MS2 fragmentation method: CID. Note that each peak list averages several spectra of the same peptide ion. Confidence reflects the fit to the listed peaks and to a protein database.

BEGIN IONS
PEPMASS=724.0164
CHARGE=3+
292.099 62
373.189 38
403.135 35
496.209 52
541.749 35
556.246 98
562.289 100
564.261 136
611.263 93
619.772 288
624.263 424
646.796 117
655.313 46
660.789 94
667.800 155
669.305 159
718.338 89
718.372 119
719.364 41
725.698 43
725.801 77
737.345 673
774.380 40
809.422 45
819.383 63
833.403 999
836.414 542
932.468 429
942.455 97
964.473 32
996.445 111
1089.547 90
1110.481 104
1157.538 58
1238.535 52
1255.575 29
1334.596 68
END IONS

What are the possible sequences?
  VHGDSQLVC[Carbamidomethyl]NQVN[Deamidated]GVWQTK	almost certain, 98%

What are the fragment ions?
mz,ion
373.189,internal LVC[Carbamidomethyl]
403.135,internal C[Carbamidomethyl]NQ
496.209,b5
562.289,y4
611.263,b11-NH3++
619.772,b11++
624.263,b6
660.789,b12-NH3++
667.800,y11++
669.305,b12++
718.372,y6
719.364,y6 isotope
737.345,b7
819.383,b8-NH3
833.403,y7
836.414,b8
932.468,y8
996.445,b9
1110.481,b10
1157.538,y10-NH3
1238.535,b11
1334.596,y11

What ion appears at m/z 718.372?
The ion observed at m/z 718.372 is y6. It represents the last 6 residues (GVWQTK), charge 1+.

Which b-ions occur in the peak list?
b5, b6, b7, b8, b9, b10, b11 and b12.